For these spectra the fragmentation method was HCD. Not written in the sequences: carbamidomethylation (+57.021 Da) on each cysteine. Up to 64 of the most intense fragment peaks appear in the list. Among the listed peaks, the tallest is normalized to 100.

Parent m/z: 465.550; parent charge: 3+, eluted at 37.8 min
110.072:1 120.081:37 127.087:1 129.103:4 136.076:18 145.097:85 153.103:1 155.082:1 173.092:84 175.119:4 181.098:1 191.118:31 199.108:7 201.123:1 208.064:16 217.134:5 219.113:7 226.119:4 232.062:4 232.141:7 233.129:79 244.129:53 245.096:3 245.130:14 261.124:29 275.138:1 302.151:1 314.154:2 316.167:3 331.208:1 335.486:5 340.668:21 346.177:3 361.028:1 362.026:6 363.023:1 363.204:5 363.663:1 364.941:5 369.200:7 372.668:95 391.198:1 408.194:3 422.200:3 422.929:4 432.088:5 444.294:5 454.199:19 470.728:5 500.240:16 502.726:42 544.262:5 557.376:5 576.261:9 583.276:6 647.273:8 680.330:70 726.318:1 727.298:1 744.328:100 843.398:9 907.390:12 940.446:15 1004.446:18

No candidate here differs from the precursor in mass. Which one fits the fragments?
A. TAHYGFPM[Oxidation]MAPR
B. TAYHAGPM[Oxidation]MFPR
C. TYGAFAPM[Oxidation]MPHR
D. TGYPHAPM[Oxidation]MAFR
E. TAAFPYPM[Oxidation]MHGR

E = TAAFPYPM[Oxidation]MHGR. Matched b and y ions stand at 2 for A, 3 for B, 1 for C, 2 for D and 15 for E.

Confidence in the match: 95%
Peak labels:
y6 744.328
y6++ 372.668
a2 145.097
b2 173.092
PY-CO internal 233.129
y6-CH4SO 680.330
b3 244.129
y8++ 502.726
immonium F 120.081
AF-CO internal 191.118
PY internal 261.124
y6-CH4SO++ 340.668
y7++ 454.199
immonium Y 136.076
y8 1004.446
y4 500.240
y8-CH4SO 940.446
FP internal 245.130
y7 907.390
y7-CH4SO 843.398
y9++ 576.261
y5 647.273
AF internal 219.113
y2 232.141
y3 369.200
y5-CH4SO 583.276
FP-CO internal 217.134
y8-CH4SO++ 470.728
y9-CH4SO++ 544.262
a4 363.204
y1 175.119
b3-H2O 226.119
PM[Oxidation] internal 245.096
AFP internal 316.167
y7-CH4SO++ 422.200
FPY internal 408.194
immonium H 110.072
b4 391.198
y6-NH3 727.298
b2-H2O 155.082